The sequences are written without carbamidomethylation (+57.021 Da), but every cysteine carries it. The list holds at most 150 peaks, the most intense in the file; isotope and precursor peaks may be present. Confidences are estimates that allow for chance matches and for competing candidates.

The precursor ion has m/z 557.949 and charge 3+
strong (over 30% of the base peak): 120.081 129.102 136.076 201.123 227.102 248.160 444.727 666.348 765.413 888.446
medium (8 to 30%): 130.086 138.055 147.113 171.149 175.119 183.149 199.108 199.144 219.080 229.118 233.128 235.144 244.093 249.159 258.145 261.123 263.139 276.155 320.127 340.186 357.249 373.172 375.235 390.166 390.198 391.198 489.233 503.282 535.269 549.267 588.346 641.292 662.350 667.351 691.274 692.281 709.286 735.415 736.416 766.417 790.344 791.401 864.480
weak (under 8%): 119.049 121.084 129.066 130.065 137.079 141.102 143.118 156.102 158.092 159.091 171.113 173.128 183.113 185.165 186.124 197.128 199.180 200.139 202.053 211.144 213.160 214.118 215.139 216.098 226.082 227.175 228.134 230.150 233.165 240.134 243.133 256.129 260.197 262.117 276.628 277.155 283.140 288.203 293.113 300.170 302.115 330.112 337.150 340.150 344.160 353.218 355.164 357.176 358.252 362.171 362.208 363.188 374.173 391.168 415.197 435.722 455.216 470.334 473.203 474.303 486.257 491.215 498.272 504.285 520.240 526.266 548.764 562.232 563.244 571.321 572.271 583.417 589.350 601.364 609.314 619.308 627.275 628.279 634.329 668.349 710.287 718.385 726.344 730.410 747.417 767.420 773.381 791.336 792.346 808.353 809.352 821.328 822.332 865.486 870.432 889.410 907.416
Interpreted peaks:
147.113 y1 +K
276.155 y2 +E
390.198 y3 +N
503.282 y4 +L
666.348 y5 +Y
765.413 y6 +V
864.480 y7 +V
219.080 b2 +AM[+15.9949]
320.127 b3 +T
709.286 b6 +PYE
808.353 b7 +V
907.416 b8 +V
129.102 y1-H2O
130.086 y1-NH3
258.145 y2-H2O
373.172 y3-NH3
486.257 y4-NH3
256.129 b3-CH4SO
302.115 b3-H2O
562.232 b5-H2O
691.274 b6-H2O
790.344 b7-H2O
889.410 b8-H2O
344.160 int. TPY-H2O
357.176 int. LNE
362.171 int. TPY
362.208 int. VVY
390.166 int. PYE
391.198 int. YLN
489.233 int. PYEV
491.215 int. TPYE
520.240 int. YLNE
136.076 imm. Y
137.079 imm. Y M+1
374.173 y3-NH3 M+1
391.168 int. PYE M+1
504.285 y4 M+1
667.351 y5 M+1
668.349 y5 M+2
692.281 b6-H2O M+1
710.287 b6 M+1
766.417 y6 M+1
767.420 y6 M+2
809.352 b7 M+1
865.486 y7 M+1
Putative IDs: {"AM[+15.9949]TPYEVVVYLNEK": "99%"}
Formula: C76H118N16O24S
Matched intensity: 34%
Cleavages seen: 10 of 13
From protein: Argininosuccinate synthase (argG, B6EMN8)
Taxon: Aliivibrio salmonicida
Residues whose order the peaks leave open: A1-M2, P4-E6

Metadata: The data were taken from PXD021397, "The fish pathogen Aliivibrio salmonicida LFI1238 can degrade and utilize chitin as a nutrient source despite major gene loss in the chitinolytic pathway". The biological material was derived from Aliivibrio salmonicida LFI1238. Conditions of this sample: strain: LFI1238; medium: minimal medium with 1% beta-chitin as sole carbon source; time: mid-exponential phase. The peptides come from proteins digested with trypsin. Fragmentation by HCD; spectra measured on Q Exactive.